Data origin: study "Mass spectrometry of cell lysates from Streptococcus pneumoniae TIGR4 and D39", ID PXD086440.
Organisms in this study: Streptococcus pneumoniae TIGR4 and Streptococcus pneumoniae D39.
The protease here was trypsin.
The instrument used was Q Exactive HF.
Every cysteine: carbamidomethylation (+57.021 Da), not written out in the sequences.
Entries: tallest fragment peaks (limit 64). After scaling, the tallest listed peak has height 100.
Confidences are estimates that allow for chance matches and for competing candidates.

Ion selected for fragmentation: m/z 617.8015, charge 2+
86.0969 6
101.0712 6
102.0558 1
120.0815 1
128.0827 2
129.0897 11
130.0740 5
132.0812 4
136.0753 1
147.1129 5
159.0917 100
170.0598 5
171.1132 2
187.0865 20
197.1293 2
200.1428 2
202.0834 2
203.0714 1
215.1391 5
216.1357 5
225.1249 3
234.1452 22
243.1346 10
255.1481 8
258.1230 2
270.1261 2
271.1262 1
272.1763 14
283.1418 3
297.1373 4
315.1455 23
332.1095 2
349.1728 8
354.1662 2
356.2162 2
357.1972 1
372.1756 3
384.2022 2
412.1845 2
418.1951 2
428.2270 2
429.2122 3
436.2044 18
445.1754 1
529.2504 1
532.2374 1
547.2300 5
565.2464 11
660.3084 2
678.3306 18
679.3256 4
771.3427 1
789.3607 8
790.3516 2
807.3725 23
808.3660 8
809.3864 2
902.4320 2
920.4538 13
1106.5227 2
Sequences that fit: {"GAWLELESDSK": "99%"}
Mass error: +0.6 ppm | Explained intensity: 72% | Bond coverage: 8 of 10 | Species: Streptococcus pneumoniae | Neutral mass: 1233.588 Da | Order not fixed by the main ion series: G1-W3
Matched peaks:
- 159.0917: W immonium
- 315.1455: b3
- 807.3725: y7
- 234.1452: y2
- 436.2044: y4
- 678.3306: y6
- 920.4538: y8
- 565.2464: y5
- 243.1346: int(LE)
- 789.3607: y7-H2O
- 349.1728: y3
- 86.0969: L/I immonium
- 101.0712: a2
- 215.1391: int(LE-CO)
- 147.1129: y1
- 216.1357: y2-H2O
- 297.1373: b3-H2O
- 429.2122: int(WLE)
- 225.1249: int(LE-H2O)
- 372.1756: int(ELE)
- 356.2162: int(LEL)
- 790.3516: y7-NH3
- 354.1662: int(ELE-H2O)
- 258.1230: int(AW)
- 428.2270: b4
- 332.1095: int(ESD)
- 418.1951: y4-H2O
- 102.0558: E immonium